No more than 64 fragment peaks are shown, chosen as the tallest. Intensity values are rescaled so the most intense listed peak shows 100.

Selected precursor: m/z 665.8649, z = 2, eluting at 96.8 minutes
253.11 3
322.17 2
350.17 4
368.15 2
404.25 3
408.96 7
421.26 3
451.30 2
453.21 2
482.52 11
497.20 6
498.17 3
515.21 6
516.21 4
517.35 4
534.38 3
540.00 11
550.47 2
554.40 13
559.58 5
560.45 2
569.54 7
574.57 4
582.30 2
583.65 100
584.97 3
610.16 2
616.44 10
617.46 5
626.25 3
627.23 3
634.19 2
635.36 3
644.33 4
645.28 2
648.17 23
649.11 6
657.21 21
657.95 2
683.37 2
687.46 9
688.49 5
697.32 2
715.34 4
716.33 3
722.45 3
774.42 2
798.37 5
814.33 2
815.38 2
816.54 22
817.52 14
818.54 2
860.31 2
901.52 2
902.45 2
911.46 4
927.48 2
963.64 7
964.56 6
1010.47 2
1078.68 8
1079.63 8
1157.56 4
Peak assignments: 253.11 -> y2, 368.15 -> y3, 515.21 -> y4, 644.33 -> y5, 715.34 -> y6, 404.25 -> b1, 517.35 -> b2, 616.44 -> b3, 687.46 -> b4, 816.54 -> b5, 963.64 -> b6, 1078.68 -> b7, 350.17 -> y3-H2O, 497.20 -> y4-H2O, 626.25 -> y5-H2O, 697.32 -> y6-H2O, 657.21 -> parent-H2O 2+, 617.46 -> b3 M+1, 645.28 -> y5 M+1, 688.49 -> b4 M+1, 817.52 -> b5 M+1
Likeliest peptide: [+304.2071]-VIVAEFDSF
Conf.: 0.99
Lower-ranked matches: n/a
Mods: a TMTpro tag on the N-terminus | Elemental formula: C57[13C]7H96N10[15N]2O18 | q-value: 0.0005 | Protein match: DNA repair nuclease/redox regulator APEX1 (APEX1, P27695) | Organism: Homo sapiens | Observed mass: 1329.715 Da | Residues the ladder does not order: S8-F9

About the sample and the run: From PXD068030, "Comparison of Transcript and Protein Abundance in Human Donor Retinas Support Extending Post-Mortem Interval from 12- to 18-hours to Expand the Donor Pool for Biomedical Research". Organism: Homo sapiens. Sample details: material: retina (macular punch inferior to fovea); mixed in multiplex: post-mortem interval 12 h and 18 h, 7 donors; fraction: high pH fraction 22% acetonitrile. Proteins were digested with trypsin. Fragmentation by CID; spectra measured on Orbitrap Eclipse. Fragment m/z values are accurate only to about 0.5.